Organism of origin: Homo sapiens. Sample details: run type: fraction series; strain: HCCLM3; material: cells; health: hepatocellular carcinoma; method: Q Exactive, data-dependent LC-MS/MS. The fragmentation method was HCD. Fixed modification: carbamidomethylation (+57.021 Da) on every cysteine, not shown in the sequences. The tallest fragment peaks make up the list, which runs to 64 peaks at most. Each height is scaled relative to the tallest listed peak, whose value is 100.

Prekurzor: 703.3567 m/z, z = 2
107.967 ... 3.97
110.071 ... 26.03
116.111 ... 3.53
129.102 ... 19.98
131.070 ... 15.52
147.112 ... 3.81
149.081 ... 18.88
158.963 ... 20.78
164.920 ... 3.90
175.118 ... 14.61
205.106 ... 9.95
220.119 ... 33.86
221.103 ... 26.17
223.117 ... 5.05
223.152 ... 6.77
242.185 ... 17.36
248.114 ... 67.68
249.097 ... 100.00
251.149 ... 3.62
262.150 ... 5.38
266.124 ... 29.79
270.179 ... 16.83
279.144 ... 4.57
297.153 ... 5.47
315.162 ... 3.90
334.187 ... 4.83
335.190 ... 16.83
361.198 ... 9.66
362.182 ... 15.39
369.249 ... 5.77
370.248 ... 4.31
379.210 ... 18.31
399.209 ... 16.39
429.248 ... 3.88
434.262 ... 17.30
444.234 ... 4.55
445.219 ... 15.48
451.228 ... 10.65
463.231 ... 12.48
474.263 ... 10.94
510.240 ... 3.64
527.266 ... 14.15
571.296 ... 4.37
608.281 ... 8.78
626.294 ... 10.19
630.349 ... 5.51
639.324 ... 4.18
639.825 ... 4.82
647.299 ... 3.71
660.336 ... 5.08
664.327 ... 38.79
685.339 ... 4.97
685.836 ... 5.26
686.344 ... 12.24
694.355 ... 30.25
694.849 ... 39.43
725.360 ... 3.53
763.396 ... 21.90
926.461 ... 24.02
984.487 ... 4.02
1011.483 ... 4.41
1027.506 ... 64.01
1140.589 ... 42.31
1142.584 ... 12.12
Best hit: QHITYVHQHSR (confidence 99%)
Elemental formula: C61H92N22O17 | Precursor mass error: -1.6 ppm | Share of listed intensity explained: 62% | Backbone bonds with an ion: 10 of 10 | Protein match: DNA replication licensing factor MCM7 (MCM7, P33993) | Organism: Homo sapiens | Measured neutral mass: 1404.699 Da
Labelled peaks:
mz,ion
110.071,immonium H
175.118,y1
248.114,b2-H2O
249.097,b2-NH3
251.149,internal HI
262.150,y2
266.124,b2
361.198,b3-H2O
362.182,b3-NH3
379.210,b3
399.209,y3
463.231,b4-NH3
510.240,y4-NH3
527.266,y4
626.294,b5-NH3
639.324,y10++
639.825,y10++ isotope
647.299,y5-NH3
664.327,y5
694.355,p-H2O++
694.849,p-NH3++
725.360,b6-NH3
763.396,y6
926.461,y7
1027.506,y8
1140.589,y9